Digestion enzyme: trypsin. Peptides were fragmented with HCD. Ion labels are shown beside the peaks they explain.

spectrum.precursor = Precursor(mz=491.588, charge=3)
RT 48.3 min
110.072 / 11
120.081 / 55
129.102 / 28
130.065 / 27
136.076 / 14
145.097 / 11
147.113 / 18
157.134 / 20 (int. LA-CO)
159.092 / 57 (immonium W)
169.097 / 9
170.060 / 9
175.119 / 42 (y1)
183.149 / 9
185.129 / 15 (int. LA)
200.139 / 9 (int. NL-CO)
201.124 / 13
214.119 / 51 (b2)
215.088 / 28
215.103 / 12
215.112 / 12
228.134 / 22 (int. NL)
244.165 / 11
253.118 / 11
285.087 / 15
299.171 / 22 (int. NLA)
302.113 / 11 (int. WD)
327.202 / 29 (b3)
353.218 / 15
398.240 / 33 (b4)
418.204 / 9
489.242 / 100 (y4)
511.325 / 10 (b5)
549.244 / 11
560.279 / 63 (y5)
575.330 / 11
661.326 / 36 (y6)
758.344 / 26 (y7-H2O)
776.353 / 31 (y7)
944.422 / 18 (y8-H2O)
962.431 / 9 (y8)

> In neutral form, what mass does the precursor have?
Applying (m/z − 1.00728) × 3 yields 1471.742 Da.

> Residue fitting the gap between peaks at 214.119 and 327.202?
Gap 113.083: leucine or isoleucine (L/I), residue mass 113.084.

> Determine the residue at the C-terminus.
That is arginine (R).

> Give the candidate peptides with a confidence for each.
1. VNLAIWDTAGQER: 99%

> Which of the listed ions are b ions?
b2, b3, b4 and b5.